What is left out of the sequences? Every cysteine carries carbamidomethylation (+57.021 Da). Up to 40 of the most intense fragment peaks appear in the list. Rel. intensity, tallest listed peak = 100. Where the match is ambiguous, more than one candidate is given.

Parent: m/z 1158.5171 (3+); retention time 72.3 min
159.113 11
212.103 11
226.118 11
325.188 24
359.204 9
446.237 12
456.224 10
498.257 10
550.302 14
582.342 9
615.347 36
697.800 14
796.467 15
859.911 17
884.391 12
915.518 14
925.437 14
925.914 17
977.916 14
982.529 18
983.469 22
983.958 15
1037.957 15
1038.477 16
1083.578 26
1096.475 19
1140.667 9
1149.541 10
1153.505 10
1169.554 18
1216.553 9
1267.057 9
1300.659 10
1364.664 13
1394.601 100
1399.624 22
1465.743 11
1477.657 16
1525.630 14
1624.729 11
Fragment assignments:
226.118 int. GAP
325.188 int. PNL
359.204 y3+
446.237 y4+
456.224 int. PNLM
498.257 b5+
550.302 int. PQPNL
697.800 y13++
884.391 y8+
1037.957 y19++
1096.475 y10+
1394.601 y13+
1399.624 b15+
1525.630 y14+
1624.729 b17+
ID: TEPGIGPEGNMSTGAPQPNLMPSNPDSGMYSPSR
Assignment confidence: 90%
Next best: nothing close
Formula: C144H225N41O53S3
Mass error: -1.1 ppm
Intensity explained: 44%
Bond coverage: 9 of 33
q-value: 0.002
Measured neutral mass: 3472.529 Da
Stretches of unproven order: T1-I5, G6-A15, P16-Q17, P18-L20, P22-N24, P25-D26, S27-Y30, P32-R34

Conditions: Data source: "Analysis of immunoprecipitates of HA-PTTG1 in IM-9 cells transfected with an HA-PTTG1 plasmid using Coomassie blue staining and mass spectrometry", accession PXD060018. Taxon: Homo sapiens. The study identifies proteins interacting with PTTG1 in the myeloma cell line IM-9. Sample details: strain: IM-9; material: cells; genotype: overexpression of HA-PTTG1; treatment: anti-HA immunoprecipitation (bait HA-PTTG1); extract: anti-HA agarose immunoprecipitate, SDS-PAGE gel bands. Proteolytic enzyme: trypsin. Instrument = LTQ Orbitrap; fragmentation = HCD.